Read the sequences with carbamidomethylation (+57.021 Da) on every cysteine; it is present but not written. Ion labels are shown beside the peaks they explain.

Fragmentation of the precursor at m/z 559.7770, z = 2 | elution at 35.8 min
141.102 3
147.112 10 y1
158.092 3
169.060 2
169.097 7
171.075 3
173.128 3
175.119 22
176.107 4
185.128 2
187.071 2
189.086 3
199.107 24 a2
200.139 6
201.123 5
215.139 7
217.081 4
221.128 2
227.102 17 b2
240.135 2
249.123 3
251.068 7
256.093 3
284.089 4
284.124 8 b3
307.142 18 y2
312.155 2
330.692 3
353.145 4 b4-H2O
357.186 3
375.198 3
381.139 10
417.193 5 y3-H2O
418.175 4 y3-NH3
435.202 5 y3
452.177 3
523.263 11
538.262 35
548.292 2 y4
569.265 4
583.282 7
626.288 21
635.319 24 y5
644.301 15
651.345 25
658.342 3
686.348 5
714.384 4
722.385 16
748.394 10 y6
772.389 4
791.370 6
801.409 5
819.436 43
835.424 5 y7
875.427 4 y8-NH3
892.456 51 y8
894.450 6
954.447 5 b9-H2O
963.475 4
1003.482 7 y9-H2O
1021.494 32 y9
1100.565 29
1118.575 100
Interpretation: PEGSLSLQCK
Estimated confidence: 99%
PTMs: only the fixed ones
Error: -3.9 ppm
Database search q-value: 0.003
Observed mass: 1117.539 Da
Peptide ends: one end was not made by the enzyme

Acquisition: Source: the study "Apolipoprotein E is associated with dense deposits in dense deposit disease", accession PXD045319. Species of origin: Homo sapiens. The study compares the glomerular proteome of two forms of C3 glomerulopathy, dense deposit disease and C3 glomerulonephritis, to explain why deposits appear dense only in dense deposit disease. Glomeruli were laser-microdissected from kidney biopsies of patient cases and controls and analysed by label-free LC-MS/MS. Proteolysis: trypsin.